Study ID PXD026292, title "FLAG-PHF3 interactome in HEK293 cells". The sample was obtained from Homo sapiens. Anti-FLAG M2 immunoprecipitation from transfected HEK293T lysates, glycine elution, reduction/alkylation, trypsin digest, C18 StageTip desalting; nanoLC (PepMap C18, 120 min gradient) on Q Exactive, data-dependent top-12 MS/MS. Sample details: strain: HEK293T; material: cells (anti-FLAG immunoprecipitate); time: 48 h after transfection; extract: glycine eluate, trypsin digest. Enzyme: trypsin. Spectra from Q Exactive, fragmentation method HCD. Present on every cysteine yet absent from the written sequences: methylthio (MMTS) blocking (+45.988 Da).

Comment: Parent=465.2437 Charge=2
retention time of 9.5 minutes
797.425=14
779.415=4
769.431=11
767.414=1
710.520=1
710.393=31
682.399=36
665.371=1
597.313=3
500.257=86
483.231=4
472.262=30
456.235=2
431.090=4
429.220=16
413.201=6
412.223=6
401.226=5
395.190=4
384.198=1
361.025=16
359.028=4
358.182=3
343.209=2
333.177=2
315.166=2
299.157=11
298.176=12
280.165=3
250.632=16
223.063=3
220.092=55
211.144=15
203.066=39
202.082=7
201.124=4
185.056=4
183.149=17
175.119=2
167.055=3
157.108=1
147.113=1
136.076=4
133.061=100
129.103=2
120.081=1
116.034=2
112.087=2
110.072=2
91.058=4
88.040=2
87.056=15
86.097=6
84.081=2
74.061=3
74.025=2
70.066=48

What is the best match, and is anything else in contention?
RSNAAPLSN
How sure: 99%
Other contenders: none

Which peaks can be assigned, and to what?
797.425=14 [b8]
779.415=4 [b8-H2O]
769.431=11 [a8]
767.414=1 [?]
710.520=1 [?]
710.393=31 [b7]
682.399=36 [a7]
665.371=1 [?]
597.313=3 [b6]
500.257=86 [b5]
483.231=4 [b5-NH3]
472.262=30 [a5]
456.235=2 [precursor-H2O²⁺]
431.090=4 [?]
429.220=16 [b4]
413.201=6 [y4-NH3]
412.223=6 [y4-H2O]
401.226=5 [a4]
395.190=4 [?]
384.198=1 [?]
361.025=16 [?]
359.028=4 [?]
358.182=3 [b3]
343.209=2 [?]
333.177=2 [y3]
315.166=2 [y3-H2O]
299.157=11 [b6²⁺]
298.176=12 [int PLS]
280.165=3 [int PLS-H2O]
250.632=16 [b5²⁺]
223.063=3 [?]
220.092=55 [y2]
211.144=15 [int PL]
203.066=39 [y2-NH3]
202.082=7 [y2-H2O]
201.124=4 [int LS]
185.056=4 [?]
183.149=17 [int PL-CO]
175.119=2 [?]
167.055=3 [?]
157.108=1 [?]
147.113=1 [?]
136.076=4 [?]
133.061=100 [y1]
129.103=2 [?]
120.081=1 [?]
116.034=2 [y1-NH3]
112.087=2 [R-NH3 immonium]
110.072=2 [?]
91.058=4 [?]
88.040=2 [?]
87.056=15 [N immonium]
86.097=6 [L/I immonium]
84.081=2 [?]
74.061=3 [?]
74.025=2 [?]
70.066=48 [P immonium]

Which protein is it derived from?
PHD finger protein 3 (PHF3, Q92576), residues 149 to 157.

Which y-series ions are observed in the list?
y1, y2 and y3.

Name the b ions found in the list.
b3, b4, b5, b6, b7 and b8.

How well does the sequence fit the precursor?
Using the theoretical m/z of 465.2436, one obtains an error of +0.2 ppm.